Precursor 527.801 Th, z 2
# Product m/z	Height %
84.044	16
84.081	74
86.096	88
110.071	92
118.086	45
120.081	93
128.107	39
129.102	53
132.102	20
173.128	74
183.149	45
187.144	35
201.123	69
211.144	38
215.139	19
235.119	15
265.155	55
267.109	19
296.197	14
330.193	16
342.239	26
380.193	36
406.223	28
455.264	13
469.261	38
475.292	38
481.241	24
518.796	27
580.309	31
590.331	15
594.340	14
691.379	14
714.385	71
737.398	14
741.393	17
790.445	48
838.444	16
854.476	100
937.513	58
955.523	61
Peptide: VTLEHPLFV [99%]
Mods: none | Chemical formula: C51H79N11O13 | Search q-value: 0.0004 | Taxon: Homo sapiens | Observed mass: 1053.587 Da | Order not fixed by the main ion series: E4-H5, P6-L7
Labelled peaks:
immonium E-H2O	84.04
immonium L/I	86.10
immonium H	110.07
y1	118.09
immonium F	120.08
a2	173.13
int(PL-CO)	183.15
int(TL-CO)	187.14
b2	201.12
int(PL)	211.14
int(TL)	215.14
int(HP)	235.12
y2	265.16
int(EH)	267.11
b3-H2O	296.20
int(LEH)	380.19
b8++	469.26
y4	475.29
int(TLEH)	481.24
prec-H2O++	518.80
b5	580.31
y6	741.39
b7	790.45
y7	854.48
b8	937.51
y8	955.52

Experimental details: This one is from Homo sapiens. Conditions of this sample: run type: fraction series; strain: SK-N-MC expressing HLA-A*02:01; material: cells; health: Ewing sarcoma; treatment: interferon gamma; dose: 100 IU/mL; time: 24 h; extract: HLA class I peptides (bb7.2 immunoprecipitation); fraction: 7. No protease digestion was performed before the peptides were measured. Peptides were fragmented with HCD and the spectra were recorded on Orbitrap Fusion.